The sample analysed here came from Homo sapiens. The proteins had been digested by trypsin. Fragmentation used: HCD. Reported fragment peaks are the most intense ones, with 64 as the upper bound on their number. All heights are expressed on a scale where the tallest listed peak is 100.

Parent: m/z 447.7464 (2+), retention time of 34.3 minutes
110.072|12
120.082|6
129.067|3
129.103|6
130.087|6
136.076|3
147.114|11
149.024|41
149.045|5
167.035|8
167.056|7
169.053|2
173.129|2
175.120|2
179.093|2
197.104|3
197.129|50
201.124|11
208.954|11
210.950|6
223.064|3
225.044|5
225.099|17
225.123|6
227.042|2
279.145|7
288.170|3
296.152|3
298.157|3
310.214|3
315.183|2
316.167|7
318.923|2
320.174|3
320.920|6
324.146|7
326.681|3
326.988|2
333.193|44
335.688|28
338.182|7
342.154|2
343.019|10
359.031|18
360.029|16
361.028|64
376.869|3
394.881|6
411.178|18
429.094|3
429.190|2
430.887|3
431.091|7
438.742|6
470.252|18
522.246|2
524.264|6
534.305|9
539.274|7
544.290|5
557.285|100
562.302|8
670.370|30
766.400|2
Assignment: [-17.0265]-QIISHWK (prob. 0.80); [-17.0265]-QLISHWK (prob. 0.15)
I/L variants: identical fragment masses.
Observed mass: 893.478 Da
Assigned peaks, assuming the first:
- immonium H, 110.072
- y1-H2O, 129.103
- y1-NH3, 130.087
- y1, 147.114
- IS-CO internal, 173.129
- SH-CO internal, 197.104
- a2, 197.129
- IS internal, 201.124
- SH internal, 225.099
- b2, 225.123
- y4²⁺, 279.145
- HW-CO internal, 296.152
- a3, 310.214
- y2-H2O, 315.183
- y2-NH3, 316.167
- ISH-H2O internal, 320.174
- HW internal, 324.146
- y5-H2O²⁺, 326.681
- y2, 333.193
- y5²⁺, 335.688
- ISH internal, 338.182
- SHW internal, 411.178
- precursor-H2O²⁺, 438.742
- y3, 470.252
- ISHW internal, 524.264
- a5, 534.305
- y4-H2O, 539.274
- b5-H2O, 544.290
- y4, 557.285
- b5, 562.302
- y5, 670.370